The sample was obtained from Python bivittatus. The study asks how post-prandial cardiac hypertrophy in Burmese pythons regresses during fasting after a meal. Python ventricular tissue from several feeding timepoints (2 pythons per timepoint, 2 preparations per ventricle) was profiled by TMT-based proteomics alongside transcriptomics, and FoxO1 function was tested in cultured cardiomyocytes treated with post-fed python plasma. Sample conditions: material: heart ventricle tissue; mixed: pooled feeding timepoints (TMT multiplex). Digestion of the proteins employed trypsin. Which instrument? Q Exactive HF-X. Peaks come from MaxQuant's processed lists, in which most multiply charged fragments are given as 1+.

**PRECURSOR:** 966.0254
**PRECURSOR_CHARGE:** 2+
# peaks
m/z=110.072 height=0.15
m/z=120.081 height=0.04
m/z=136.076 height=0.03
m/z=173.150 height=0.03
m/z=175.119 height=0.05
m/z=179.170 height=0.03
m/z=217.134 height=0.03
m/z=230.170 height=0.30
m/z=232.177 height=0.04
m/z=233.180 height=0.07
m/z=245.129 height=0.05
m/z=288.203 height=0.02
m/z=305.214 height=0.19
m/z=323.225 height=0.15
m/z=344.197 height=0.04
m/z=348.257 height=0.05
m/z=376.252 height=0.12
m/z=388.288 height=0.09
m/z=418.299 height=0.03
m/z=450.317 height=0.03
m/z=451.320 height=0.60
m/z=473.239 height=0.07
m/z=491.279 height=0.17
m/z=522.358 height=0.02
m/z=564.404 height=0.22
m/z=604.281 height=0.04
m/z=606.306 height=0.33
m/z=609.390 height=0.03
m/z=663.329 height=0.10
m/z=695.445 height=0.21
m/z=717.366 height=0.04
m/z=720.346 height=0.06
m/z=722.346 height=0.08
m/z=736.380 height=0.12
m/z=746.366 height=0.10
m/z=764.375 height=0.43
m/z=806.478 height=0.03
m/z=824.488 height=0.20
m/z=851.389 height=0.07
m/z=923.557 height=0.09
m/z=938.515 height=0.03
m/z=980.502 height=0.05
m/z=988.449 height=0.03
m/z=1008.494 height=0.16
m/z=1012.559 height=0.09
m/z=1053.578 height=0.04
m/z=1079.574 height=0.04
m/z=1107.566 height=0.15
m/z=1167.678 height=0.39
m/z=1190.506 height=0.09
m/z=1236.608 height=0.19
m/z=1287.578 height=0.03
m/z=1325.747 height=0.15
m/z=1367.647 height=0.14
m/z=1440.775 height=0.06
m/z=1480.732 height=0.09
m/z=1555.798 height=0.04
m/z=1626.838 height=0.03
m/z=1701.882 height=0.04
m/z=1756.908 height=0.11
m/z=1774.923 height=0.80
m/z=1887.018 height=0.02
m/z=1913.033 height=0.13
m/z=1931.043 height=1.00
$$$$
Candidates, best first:
- (tmtpro)-ADDGTPFVEMIK(tmtpro) - near certain
Molecular formula: C74[13C]14H141N15[15N]4O26S | Theoretical neutral mass: 1930.0367 Da | Share of listed intensity explained: 68% | Cleavages seen: 10 of 11 | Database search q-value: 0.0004 | Residues whose order the peaks leave open: P6-F7
Matched peaks: 451.320 -> y1 +K(tmtpro), 564.404 -> y2 +I, 695.445 -> y3 +M, 824.488 -> y4 +E, 923.557 -> y5 +V, 1167.678 -> y7 +PF, 1325.747 -> y9 +GT, 1440.775 -> y10 +D, 1555.798 -> y11 +D, 376.252 -> b1 +(tmtpro)-A, 491.279 -> b2 +D, 606.306 -> b3 +D, 663.329 -> b4 +G, 764.375 -> b5 +T, 1008.494 -> b7 +PF, 1107.566 -> b8 +V, 1236.608 -> b9 +E, 1367.647 -> b10 +M, 1480.732 -> b11 +I, 806.478 -> y4-H2O, 746.366 -> b5-H2O, 348.257 -> a1, 736.380 -> a5, 980.502 -> a7, 1079.574 -> a8, 1931.043 -> p, 217.134 -> internal PF-CO, 245.129 -> internal PF, 344.197 -> internal PFV, 473.239 -> internal PFVE, 604.281 -> internal PFVEM, 717.366 -> internal PFVEMI, 120.081 -> immonium F, 305.214 -> tag ion